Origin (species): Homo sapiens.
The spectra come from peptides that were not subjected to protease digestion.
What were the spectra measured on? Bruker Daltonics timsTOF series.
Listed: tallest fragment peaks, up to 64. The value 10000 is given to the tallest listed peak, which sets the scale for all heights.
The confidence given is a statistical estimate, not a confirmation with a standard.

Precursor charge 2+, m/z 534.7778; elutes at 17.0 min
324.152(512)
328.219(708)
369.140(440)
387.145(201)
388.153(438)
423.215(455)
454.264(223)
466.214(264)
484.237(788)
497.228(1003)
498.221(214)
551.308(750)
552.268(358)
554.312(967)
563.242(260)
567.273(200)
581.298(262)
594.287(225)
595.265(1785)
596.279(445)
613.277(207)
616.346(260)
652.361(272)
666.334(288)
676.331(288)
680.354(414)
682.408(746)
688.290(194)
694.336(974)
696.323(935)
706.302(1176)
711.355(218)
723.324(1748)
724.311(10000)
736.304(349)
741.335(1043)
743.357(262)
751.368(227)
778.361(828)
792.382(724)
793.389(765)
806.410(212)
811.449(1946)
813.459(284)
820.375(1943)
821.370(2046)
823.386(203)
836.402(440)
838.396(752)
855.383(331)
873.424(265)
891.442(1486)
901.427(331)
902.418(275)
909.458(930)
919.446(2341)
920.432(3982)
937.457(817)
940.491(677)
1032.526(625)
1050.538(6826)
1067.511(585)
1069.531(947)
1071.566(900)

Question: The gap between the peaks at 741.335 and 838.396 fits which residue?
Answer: Observed difference: 97.061. Matching residue: proline (P). Residue mass: 97.053.

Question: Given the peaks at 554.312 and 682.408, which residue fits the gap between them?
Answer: Spacing 128.096 -> lysine (K), residue mass 128.095.

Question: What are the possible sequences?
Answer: QEEKPEPVL - 99%

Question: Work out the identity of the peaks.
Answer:
ion	m/z
PEP internal	324.15
y_3	328.22
b_3-H2O	369.14
b_3	387.15
PEPV internal	423.22
EEKP internal	484.24
b_4-H2O	497.23
b_4-NH3	498.22
y_5	554.31
b_5-H2O	594.29
b_5-NH3	595.27
y_6	682.41
b_6-H2O	723.32
b_6-NH3	724.31
b_6	741.34
y_7	811.45
b_7-H2O	820.38
b_7-NH3	821.37
b_7	838.40
a_8	909.46
b_8-H2O	919.45
b_8-NH3	920.43
b_8	937.46
y_8	940.49

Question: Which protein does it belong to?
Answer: Ras GTPase-activating protein-binding protein 1 (G3BP1, Q13283), residues 211 to 219.

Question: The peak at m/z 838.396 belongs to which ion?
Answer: Ion b_7 is the peak at m/z 838.396: the first 7 residues (QEEKPEP), charge 1+.